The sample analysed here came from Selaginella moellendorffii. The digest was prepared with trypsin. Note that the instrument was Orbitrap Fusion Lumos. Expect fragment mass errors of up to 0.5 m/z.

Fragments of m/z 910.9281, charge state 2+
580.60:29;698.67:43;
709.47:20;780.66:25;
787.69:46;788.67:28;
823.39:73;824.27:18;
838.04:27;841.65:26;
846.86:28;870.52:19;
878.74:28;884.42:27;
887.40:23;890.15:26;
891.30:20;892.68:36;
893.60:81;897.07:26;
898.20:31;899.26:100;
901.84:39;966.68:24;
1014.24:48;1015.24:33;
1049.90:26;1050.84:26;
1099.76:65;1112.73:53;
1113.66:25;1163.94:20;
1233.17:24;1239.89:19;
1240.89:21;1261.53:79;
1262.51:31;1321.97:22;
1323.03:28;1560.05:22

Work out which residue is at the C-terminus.
Lysine, K.

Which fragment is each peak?
y12 2+ = 698.67, b6 = 709.47, b13 2+ = 780.66, b14 2+ = 838.04, y7 = 878.74, prec-H2O 2+ = 901.84, b9 = 1099.76, y9 = 1112.73, y9 13C = 1113.66, b13 = 1560.05

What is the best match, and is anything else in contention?
YFDLGLPHRDETDDK 0.99